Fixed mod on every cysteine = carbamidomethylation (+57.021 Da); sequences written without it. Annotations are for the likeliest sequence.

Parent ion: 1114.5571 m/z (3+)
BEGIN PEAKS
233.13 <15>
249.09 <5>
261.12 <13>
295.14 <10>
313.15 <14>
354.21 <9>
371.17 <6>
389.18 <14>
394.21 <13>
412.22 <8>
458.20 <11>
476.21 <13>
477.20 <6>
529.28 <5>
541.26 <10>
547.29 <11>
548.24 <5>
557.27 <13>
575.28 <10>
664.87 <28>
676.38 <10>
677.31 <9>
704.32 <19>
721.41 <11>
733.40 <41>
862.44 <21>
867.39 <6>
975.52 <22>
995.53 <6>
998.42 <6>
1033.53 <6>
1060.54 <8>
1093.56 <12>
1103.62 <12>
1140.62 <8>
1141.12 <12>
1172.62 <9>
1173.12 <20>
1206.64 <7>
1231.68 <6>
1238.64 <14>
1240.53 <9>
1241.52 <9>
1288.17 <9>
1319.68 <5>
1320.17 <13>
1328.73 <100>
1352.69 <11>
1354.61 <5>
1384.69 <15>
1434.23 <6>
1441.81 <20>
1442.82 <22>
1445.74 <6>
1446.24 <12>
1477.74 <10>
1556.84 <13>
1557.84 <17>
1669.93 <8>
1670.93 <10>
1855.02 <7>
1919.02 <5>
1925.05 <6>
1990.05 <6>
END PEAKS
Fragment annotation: 676.38 is y6+ | 733.40 is y7+ +G | 862.44 is y8+ +E | 975.52 is y9+ +L | 1103.62 is y10+ +K | 1231.68 is y11+ +Q | 1328.73 is y12+ +P | 664.87 is y12++ | 1441.81 is y13+ +I | 721.41 is y13++ | 1556.84 is y14+ +D | 1669.93 is y15+ +L | 1172.62 is y22++ | 1319.68 is y24++ +YM | 261.12 is b2+ +YP | 389.18 is b3+ +Q | 476.21 is b4+ +S | 575.28 is b5+ +V | 704.32 is b6+ +E | 867.39 is b7+ +Y | 998.42 is b8+ +M | 1240.53 is b11+ +GAN | 1925.05 is y18-CH4SO+ | 1140.62 is y22-CH4SO++ | 371.17 is b3-H2O+ | 458.20 is b4-H2O+ | 557.27 is b5-H2O+ | 233.13 is a2+ | 547.29 is a5+ | 249.09 is int(TM[Oxidation]) | 295.14 is int(PQS-H2O) | 313.15 is int(PQS) | 354.21 is int(PQK) | 412.22 is int(PQSV) | 477.20 is int(TM[Oxidation]LD) | 541.26 is int(PQSVE) | 1141.12 is y22-CH4SO++ isotope | 1173.12 is y22++ isotope | 1241.52 is b11+ isotope | 1442.82 is y13+ isotope | 1557.84 is y14+ isotope | 1670.93 is y15+ isotope
Ranked matches:
- YPQSVEYMGANIATM[Oxidation]LDIPQKLEGPGYALR (very strong)
Molecular formula: C149H233N37O46S2; Precursor mass error: +0.7 ppm; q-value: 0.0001; Protein's organism: Methanothermobacter thermautotrophicus; Order not fixed by the main ion series: Y1-P2, G9-N11, I12-M15, P25-R30

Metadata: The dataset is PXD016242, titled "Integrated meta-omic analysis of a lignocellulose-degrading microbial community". Recorded for this sample: organism: SEM1b microbial consortium (Ruminiclostridium thermocellum, Coprothermobacter proteolyticus, Methanothermobacter thermautotrophicus and others); material: cells from culture; medium: spruce cellulose medium; time: 18 h. The digestion used trypsin. Acquired on Q Exactive with HCD.